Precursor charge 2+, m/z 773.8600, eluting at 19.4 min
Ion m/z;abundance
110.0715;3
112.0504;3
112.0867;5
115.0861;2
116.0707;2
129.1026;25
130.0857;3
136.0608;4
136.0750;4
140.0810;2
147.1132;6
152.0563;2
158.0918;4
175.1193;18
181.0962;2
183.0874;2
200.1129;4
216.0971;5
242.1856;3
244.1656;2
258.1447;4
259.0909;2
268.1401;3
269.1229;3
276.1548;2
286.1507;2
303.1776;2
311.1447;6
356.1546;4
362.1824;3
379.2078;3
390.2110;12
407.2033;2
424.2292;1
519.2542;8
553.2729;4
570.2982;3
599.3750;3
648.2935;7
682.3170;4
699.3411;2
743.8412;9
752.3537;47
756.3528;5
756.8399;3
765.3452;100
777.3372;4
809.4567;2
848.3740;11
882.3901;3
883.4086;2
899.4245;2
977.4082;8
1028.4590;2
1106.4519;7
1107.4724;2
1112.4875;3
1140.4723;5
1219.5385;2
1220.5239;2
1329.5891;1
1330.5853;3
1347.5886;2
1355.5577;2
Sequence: (+43.01)-RQLEEAEEESQR
ID confidence: 99%
Molecular formula: C60H99N21O27
Monoisotopic mass: 1545.7019 Da
Error: +2.3 ppm
Explained intensity: 71%
Bond coverage: 11 of 11
Protein: Myosin-11 (MYH11, P35749)
Species: Homo sapiens
Fragment ions: 112.0867 Imm-R-NH3, 158.0918 y1-NH3, 175.1193 y1, 200.1129 b1, 216.0971 int(SQ), 259.0909 int(EE), 286.1507 y2-NH3, 303.1776 y2, 311.1447 b2-NH3, 390.2110 y3, 424.2292 b3-NH3, 519.2542 y4, 553.2729 b4-NH3, 570.2982 b4, 648.2935 y5, 682.3170 b5-NH3, 699.3411 b5, 752.3537 b6-H2O, 765.3452 parent-NH3^2, 777.3372 y6, 848.3740 y7, 882.3901 b7-NH3, 899.4245 b7, 977.4082 y8, 1028.4590 b8, 1106.4519 y9, 1140.4723 b9-NH3, 1219.5385 y10, 1329.5891 y11-H2O, 1330.5853 y11-NH3, 1347.5886 y11, 1355.5577 b11-NH3

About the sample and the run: The specimen is from Homo sapiens. Enzymatic digestion was performed using trypsin. Note that fragmentation was by HCD.